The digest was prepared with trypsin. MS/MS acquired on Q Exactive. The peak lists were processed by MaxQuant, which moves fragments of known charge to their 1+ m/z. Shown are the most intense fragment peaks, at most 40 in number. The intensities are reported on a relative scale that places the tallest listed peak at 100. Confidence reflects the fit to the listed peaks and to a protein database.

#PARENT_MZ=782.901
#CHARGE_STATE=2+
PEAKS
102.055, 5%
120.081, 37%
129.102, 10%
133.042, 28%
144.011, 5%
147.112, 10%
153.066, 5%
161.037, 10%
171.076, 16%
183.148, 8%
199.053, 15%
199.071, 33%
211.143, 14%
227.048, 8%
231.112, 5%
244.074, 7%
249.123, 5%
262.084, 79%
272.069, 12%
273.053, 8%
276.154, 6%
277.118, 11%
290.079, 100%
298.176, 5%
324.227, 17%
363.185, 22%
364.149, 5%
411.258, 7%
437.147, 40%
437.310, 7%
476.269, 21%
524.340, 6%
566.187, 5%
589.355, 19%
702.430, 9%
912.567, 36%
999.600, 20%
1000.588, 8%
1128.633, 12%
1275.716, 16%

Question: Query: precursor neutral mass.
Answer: It comes to 1563.787 Da, via (m/z − 1.00728) × 2.

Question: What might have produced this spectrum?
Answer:
1. C(cam)EFESPLLLLSEK (very strong, 99%)

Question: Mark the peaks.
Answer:
290.079	b2
262.084	a2
437.147	b3
120.081	imm F
912.567	y8
133.042	a1
363.185	y3
476.269	y4
999.600	y9
589.355	y5
324.227	internal PLL
1275.716	y11
211.143	internal PL
272.069	b2-H2O
1128.633	y10
277.118	internal EF
147.112	y1
129.102	y1-H2O
702.430	y6
183.148	internal PL-CO
437.310	internal PLLL
411.258	internal SPLL
276.154	y2
364.149	internal FES
298.176	internal SPL
249.123	internal EF-CO
566.187	b4
102.055	imm E

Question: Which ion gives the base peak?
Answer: m/z 290.079 corresponds to b2, i.e. the first 2 residues (CE), charge 1+.

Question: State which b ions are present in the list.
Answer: b2, b3 and b4.

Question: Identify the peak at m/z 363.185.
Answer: m/z 363.185 corresponds to y3, i.e. the last 3 residues (SEK), charge 1+.

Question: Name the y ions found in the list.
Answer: y1, y2, y3, y4, y5, y6, y8, y9, y10 and y11.